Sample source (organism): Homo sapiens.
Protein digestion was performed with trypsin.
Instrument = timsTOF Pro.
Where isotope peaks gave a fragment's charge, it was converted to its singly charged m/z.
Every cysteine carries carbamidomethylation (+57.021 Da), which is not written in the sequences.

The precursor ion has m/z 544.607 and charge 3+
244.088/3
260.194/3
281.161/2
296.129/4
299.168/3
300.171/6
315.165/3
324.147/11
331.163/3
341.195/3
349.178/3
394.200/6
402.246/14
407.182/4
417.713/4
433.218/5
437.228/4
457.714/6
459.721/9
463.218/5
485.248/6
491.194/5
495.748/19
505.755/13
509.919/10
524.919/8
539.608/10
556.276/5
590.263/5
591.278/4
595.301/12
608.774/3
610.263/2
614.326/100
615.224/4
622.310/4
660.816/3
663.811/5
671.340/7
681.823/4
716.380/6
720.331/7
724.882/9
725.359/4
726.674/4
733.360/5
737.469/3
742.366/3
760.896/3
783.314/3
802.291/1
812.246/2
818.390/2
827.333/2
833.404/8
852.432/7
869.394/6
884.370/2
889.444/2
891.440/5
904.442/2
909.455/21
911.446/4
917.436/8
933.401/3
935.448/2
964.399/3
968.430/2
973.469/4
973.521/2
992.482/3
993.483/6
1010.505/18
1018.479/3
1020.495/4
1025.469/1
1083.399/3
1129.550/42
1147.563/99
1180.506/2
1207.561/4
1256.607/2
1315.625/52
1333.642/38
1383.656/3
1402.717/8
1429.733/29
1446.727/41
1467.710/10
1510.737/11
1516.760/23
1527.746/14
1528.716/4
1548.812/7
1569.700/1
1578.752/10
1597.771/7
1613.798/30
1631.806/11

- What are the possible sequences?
  1. NALWHTGHTPDQVR 99%

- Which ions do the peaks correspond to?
  402.246 is y3, 614.326 is y5, 852.432 is y7, 909.455 is y8, 1010.505 is y9, 505.755 is y9++, 1147.563 is y10, 1333.642 is y11, 1446.727 is y12, 299.168 is b3, 485.248 is b4, 622.310 is b5, 917.436 is b8, 1018.479 is b9, 417.713 is y7-H2O++, 891.440 is y8-H2O, 993.483 is y9-NH3, 1129.550 is y10-H2O, 1315.625 is y11-H2O, 281.161 is b3-H2O, 889.444 is a8, 1631.806 is precursor, 300.171 is LW internal, 324.147 is WH internal, 437.228 is LWH internal

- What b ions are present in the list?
  b3, b4, b5, b8 and b9.

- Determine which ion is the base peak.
  m/z 614.326 is y5: the last 5 residues (PDQVR), charge 1+.